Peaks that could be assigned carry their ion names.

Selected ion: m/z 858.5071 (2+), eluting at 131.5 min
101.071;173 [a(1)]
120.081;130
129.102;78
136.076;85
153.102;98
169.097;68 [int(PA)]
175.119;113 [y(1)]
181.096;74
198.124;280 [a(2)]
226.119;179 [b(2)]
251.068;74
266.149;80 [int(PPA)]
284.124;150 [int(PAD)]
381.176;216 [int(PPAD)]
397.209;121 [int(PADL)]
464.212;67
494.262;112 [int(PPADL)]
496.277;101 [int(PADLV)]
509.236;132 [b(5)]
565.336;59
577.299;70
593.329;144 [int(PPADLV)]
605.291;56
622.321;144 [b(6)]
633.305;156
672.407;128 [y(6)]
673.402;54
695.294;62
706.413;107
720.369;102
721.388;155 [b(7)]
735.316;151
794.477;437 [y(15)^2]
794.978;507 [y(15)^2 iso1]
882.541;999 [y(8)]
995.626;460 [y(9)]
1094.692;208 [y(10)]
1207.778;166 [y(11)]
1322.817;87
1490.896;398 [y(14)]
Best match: [+57.0215]-APPADLVIPIPTISVR, more likely than not, 75%
Neutral mass: 1715.000 Da

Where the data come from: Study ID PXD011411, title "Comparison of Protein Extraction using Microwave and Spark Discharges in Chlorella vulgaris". Derived from Chlorella vulgaris. Recorded for this sample: material: whole cells; treatment: spark discharge; extract: pellet; time: directly processed. Digestion enzyme: trypsin. The spectra come from Q Exactive, and fragmentation was by HCD.